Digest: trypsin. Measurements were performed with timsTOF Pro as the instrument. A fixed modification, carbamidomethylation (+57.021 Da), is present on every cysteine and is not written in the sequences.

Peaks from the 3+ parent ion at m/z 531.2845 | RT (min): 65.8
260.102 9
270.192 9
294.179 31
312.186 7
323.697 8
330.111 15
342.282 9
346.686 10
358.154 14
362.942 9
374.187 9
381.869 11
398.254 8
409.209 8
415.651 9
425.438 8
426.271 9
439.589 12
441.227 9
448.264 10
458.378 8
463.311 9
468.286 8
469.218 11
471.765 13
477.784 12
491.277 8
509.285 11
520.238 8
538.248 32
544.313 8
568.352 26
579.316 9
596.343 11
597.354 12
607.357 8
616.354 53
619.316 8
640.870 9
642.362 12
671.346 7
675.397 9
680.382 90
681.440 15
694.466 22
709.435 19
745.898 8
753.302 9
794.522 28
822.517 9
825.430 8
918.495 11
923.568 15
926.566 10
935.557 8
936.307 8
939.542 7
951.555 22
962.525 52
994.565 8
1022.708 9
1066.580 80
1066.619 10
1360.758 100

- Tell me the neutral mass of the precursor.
  Take the m/z, subtract 1.00728, multiply what remains by 3, and you get 1590.832 Da.

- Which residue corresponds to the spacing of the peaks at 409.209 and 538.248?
  Gap 129.039: glutamate (E), residue mass 129.043.

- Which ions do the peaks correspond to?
  294.179,y2+
409.209,y3+
538.248,y4+
962.525,y8+
616.354,y10++
680.382,y11++
745.898,y12++
520.238,y4-H2O+
607.357,y10-H2O++

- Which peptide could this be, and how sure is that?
  TMQLRPTLIEDFK - near certain, 99%

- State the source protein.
  Protein AMBP (LOC109097725, A0A8C1LX45, Cyprinus carpio), residues 151 to 163.

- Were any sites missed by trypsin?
  No missed sites.